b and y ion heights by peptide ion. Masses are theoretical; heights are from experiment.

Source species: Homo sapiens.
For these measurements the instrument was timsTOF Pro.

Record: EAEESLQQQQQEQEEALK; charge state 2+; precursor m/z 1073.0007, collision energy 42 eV
(260.20,92%) = y2
(330.13,26%) = b3
(331.23,57%) = y3
(459.17,51%) = b4
(460.28,62%) = y4
(546.20,42%) = b5
(589.32,33%) = y5
(659.29,74%) = b6
(717.38,37%) = y6
(787.35,100%) = b7
(846.42,76%) = y7
(915.41,29%) = b8
(974.48,11%) = y8
(1043.46,14%) = b9
(1102.54,57%) = y9
(1171.52,65%) = b10
(1230.60,25%) = y10
(1358.65,12%) = y11
(1428.62,51%) = b12
(1486.71,58%) = y12

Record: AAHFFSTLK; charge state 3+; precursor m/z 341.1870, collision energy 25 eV
(260.20,67%) = y2
(280.14,80%) = b3
(298.18,56%) = y5++
(331.16,66%) = b6++
(361.24,71%) = y3
(427.21,36%) = b4
(440.24,100%) = y7++
(448.28,73%) = y4
(574.28,27%) = b5
(742.41,36%) = y6

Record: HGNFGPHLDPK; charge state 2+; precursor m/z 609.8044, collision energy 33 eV
(244.17,100%) = y2
(309.13,84%) = b3
(513.22,93%) = b5
(609.34,74%) = y5
(610.27,66%) = b6
(706.39,27%) = y6
(747.33,51%) = b7
(860.42,61%) = b8
(975.44,53%) = b9
(1024.52,25%) = y9
(1081.54,41%) = y10

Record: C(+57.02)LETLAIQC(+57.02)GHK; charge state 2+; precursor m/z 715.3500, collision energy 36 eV
(284.17,6%) = y2
(504.21,12%) = b4
(617.30,31%) = b5
(629.28,100%) = y5
(688.33,7%) = b6
(742.37,28%) = y6
(801.42,6%) = b7
(1146.53,6%) = b10

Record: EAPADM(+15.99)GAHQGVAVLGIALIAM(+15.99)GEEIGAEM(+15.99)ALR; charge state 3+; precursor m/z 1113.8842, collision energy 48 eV
(288.20,29%) = y2
(359.24,31%) = y3
(438.73,24%) = y8++
(484.20,7%) = b5
(506.28,35%) = y4
(512.71,22%) = b10++
(541.22,17%) = b11++
(590.76,19%) = b12++
(626.27,33%) = b13++
(635.32,31%) = y5
(675.81,15%) = b14++
(688.26,15%) = b7
(705.32,21%) = y13++
(706.36,31%) = y6
(732.35,33%) = b15++
(760.86,33%) = b16++
(761.87,28%) = y14++
(763.38,100%) = y7
(817.40,39%) = b17++
(818.41,46%) = y15++
(852.92,34%) = b18++
(853.93,42%) = y16++
(876.46,41%) = y8
(896.36,21%) = b9
(909.46,47%) = b19++
(910.47,28%) = y17++
(938.98,20%) = y18++
(966.01,18%) = b20++
(995.52,8%) = y19++
(1001.52,40%) = b21++
(1005.50,39%) = y9
(1024.42,3%) = b10
(1075.04,34%) = b22++
(1103.55,24%) = b23++
(1134.55,21%) = y10
(1168.07,19%) = b24++
(1180.51,14%) = b12
(1191.57,8%) = y11
(1232.60,14%) = b25++
(1251.54,11%) = b13
(1289.14,28%) = b26++
(1317.65,8%) = b27++
(1338.60,11%) = y12
(1350.61,9%) = b14
(1409.64,3%) = y13
(1417.69,9%) = b29++
(1428.72,15%) = y28++
(1463.69,4%) = b15
(1520.72,11%) = b16
(1522.72,14%) = y14
(1526.72,16%) = b31++
(1635.81,9%) = y15

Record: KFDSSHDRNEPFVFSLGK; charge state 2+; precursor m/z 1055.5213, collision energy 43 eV
(404.25,9%) = y4
(551.32,53%) = y5
(650.39,38%) = y6
(702.32,28%) = b6
(817.35,100%) = b7
(973.45,48%) = b8
(1087.49,61%) = b9

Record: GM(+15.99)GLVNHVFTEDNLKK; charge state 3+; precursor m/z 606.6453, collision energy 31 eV
(205.06,53%) = b2
(262.09,46%) = b3
(275.21,70%) = y2
(309.18,76%) = y5++
(363.17,73%) = b7++
(375.17,8%) = b4
(388.29,20%) = y3
(424.23,47%) = y7++
(502.33,34%) = y4
(588.28,45%) = b6
(615.83,70%) = y10++
(617.36,40%) = y5
(672.85,44%) = y11++
(722.38,53%) = y12++
(725.34,23%) = b7
(746.40,9%) = y6
(778.93,38%) = y13++
(807.44,100%) = y14++
(824.41,50%) = b8
(847.45,37%) = y7
(994.52,26%) = y8
(1093.59,49%) = y9
(1344.69,16%) = y11

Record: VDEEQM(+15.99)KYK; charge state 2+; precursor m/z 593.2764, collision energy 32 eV
(215.10,69%) = b2
(310.18,100%) = y2
(438.27,31%) = y3
(473.19,42%) = b4
(585.31,16%) = y4
(601.25,18%) = b5
(713.37,16%) = y5
(748.28,13%) = b6
(842.41,7%) = y6
(876.38,40%) = b7
(971.45,50%) = y7
(1039.44,38%) = b8
(1086.48,19%) = y8

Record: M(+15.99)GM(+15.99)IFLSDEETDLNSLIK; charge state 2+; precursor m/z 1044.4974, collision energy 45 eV
(260.20,100%) = y2
(352.10,43%) = b3
(373.28,61%) = y3
(465.18,69%) = b4
(574.36,75%) = y5
(612.25,42%) = b5
(725.34,31%) = b6
(927.40,51%) = b8
(1032.56,11%) = y9
(1056.44,48%) = b9
(1401.55,30%) = b12

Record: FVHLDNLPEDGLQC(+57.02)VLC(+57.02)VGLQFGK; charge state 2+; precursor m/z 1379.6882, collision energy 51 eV
(384.20,54%) = b3
(479.26,60%) = y4
(497.29,45%) = b4
(592.35,77%) = y5
(612.31,77%) = b5
(649.37,26%) = y6
(726.36,26%) = b6
(748.44,12%) = y7
(839.44,48%) = b7
(908.47,79%) = y8
(1065.54,100%) = b9
(1180.56,12%) = b10
(1280.65,39%) = y11
(1578.81,22%) = y14
(1638.76,24%) = b14